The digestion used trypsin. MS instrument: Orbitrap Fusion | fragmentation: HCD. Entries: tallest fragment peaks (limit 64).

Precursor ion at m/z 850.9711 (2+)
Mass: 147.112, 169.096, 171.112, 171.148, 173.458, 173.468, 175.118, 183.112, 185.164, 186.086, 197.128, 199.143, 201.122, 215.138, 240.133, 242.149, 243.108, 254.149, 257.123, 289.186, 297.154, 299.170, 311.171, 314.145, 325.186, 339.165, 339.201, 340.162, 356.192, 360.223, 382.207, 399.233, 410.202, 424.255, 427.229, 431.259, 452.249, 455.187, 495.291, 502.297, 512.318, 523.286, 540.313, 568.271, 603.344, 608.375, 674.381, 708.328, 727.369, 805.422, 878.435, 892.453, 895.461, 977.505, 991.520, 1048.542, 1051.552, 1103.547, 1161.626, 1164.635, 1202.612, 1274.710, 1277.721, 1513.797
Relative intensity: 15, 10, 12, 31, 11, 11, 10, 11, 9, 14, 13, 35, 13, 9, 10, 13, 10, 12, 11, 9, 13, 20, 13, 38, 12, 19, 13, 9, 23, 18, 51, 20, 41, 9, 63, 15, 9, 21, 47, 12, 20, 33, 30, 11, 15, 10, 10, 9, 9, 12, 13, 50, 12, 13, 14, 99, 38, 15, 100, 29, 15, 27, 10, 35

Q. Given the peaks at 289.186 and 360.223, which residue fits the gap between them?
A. Gap of 71.037 observed, consistent with residue mass 71.037 for alanine (A).

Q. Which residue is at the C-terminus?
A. K, lysine.

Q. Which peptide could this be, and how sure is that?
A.
- LGANAILGVSMATAAAAAK (prob. 99%)

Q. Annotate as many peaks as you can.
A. 147.112 -> y(1) | 289.186 -> y(3) | 360.223 -> y(4) | 431.259 -> y(5) | 502.297 -> y(6) | 603.344 -> y(7) | 674.381 -> y(8) | 805.422 -> y(9) | 892.453 -> y(10) | 991.520 -> y(11) | 1048.542 -> y(12) | 1161.626 -> y(13) | 1274.710 -> y(14) | 171.112 -> b(2) | 242.149 -> b(3) | 356.192 -> b(4) | 427.229 -> b(5) | 540.313 -> b(6) | 201.122 -> y(2)-NH3 | 1513.797 -> y(17)-NH3 | 339.165 -> b(4)-NH3 | 410.202 -> b(5)-NH3 | 523.286 -> b(6)-NH3 | 399.233 -> a(5) | 512.318 -> a(6) | 186.086 -> AN internal | 243.108 -> GAN internal | 257.123 -> ANA internal | 299.170 -> NAI internal | 314.145 -> GANA internal

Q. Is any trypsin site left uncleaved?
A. It has none.

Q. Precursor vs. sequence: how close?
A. -0.8 ppm, based on a calculated m/z of 850.9718.